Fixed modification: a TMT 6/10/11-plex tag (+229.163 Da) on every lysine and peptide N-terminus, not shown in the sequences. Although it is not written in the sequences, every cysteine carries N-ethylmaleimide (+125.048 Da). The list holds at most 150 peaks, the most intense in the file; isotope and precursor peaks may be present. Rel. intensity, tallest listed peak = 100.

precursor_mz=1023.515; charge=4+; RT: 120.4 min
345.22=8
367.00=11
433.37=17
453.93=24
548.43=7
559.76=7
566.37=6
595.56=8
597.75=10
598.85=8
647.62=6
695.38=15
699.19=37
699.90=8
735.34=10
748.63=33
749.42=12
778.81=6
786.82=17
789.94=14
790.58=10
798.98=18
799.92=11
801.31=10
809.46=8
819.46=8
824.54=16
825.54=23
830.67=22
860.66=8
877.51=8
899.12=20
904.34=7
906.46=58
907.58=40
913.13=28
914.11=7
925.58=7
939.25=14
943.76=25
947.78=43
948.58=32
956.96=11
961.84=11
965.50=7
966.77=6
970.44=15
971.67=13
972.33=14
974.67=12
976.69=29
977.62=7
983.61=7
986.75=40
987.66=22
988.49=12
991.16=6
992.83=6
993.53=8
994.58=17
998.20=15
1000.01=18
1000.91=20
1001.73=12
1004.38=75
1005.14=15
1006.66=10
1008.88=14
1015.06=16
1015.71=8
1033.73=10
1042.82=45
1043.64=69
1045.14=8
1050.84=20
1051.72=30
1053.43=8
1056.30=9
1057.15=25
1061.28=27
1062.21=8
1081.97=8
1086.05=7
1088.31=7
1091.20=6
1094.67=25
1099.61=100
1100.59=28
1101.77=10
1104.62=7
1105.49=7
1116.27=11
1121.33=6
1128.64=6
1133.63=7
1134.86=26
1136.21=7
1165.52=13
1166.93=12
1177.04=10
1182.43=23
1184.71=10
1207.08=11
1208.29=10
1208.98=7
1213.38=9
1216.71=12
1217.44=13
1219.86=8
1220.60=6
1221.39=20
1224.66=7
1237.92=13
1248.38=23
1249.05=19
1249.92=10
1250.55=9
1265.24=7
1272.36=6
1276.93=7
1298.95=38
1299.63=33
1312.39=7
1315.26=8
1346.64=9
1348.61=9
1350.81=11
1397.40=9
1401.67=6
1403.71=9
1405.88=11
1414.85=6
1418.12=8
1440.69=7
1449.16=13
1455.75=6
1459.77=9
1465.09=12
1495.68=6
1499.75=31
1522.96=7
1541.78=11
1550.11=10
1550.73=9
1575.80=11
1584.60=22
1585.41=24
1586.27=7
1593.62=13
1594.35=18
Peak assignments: 345.22 [b1]; 367.00 [b4++]; 433.37 [y2]; 548.43 [y3]; 597.75 [b7++]; 695.38 [y4]; 699.19 [b9++]; 748.63 [b10++]; 798.98 [b11++]; 809.46 [y5]; 819.46 [b5]; 830.67 [y14++]; 899.12 [y15++]; 906.46 [y6]; 907.58 [y6 iso1]; 913.13 [b12++]; 947.78 [y16++]; 986.75 [b13++]; 993.53 [y7]; 1004.38 [y17++]; 1042.82 [b14++]; 1051.72 [y18-H2O++]; 1094.67 [y8]; 1099.61 [b15++]; 1165.52 [y9]; 1216.71 [b17++]; 1248.38 [y20++]; 1265.24 [b18++]; 1298.95 [y21++]; 1449.16 [y24++]; 1495.68 [b10]; 1522.96 [y25++]; 1593.62 [b25++]
Best candidate: N(deam)HIHSCFSDVTCFLLPHPGLQVATSPNFDGK
Est. probability: 0.90
Modified residues: deamidation on N1
Elemental formula: C179[13C]8H278N44[15N]2O53S2
Explained intensity: 36%
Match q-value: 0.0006
From protein: Atlastin-3 (Atl3, Q91YH5)
Location: 251-281
Protein's organism: Mus musculus
Order not fixed by the main ion series: H2-H4, S8-D9, G19-V22, G30-K31

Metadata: Species sampled: Mus musculus. Digestion enzyme: trypsin. The mass spectrometer used was LTQ Orbitrap Velos, with CID as the fragmentation method. Low-resolution MS/MS; allow 0.5 m/z on fragment masses.